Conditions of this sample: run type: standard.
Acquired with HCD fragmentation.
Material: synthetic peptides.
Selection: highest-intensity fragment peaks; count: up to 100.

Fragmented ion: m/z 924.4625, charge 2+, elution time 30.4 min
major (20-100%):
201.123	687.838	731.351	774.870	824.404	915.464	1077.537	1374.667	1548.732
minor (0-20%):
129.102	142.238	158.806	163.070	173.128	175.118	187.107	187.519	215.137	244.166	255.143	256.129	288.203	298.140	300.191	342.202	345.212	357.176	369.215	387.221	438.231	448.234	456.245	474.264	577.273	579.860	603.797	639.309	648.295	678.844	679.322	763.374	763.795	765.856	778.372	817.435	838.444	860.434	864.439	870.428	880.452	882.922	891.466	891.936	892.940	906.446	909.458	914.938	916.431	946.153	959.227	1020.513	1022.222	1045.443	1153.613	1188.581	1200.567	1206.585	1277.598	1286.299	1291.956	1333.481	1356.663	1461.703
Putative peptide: SLVSSPAEGEKSVEC[Carbamidomethyl]LR (high)
Measured neutral mass: 1846.910 Da; Order not shown by the fragments: S1-L2, S12-V13
Peak identities: 173.13 is a2, 175.12 is y1, 187.11 is VS internal, 201.12 is b2, 256.13 is SPA internal, 288.20 is y2, 298.14 is PAE internal, 300.19 is b3, 369.22 is b4-H2O, 387.22 is b4, 448.23 is y3, 456.25 is b5-H2O, 474.26 is b5, 577.27 is y4, 603.80 is y10 2+, 639.31 is y11 2+, 678.84 is y12-H2O 2+, 679.32 is y12-NH3 2+, 687.84 is y12 2+, 731.35 is y13 2+, 763.37 is y6, 765.86 is y14-H2O 2+, 774.87 is y14 2+, 824.40 is y15 2+, 891.47 is y7, 915.46 is precursor-H2O 2+, 1020.51 is y8, 1077.54 is y9, 1188.58 is y10-H2O, 1206.59 is y10, 1277.60 is y11, 1356.66 is y12-H2O, 1374.67 is y12, 1461.70 is y13, 1548.73 is y14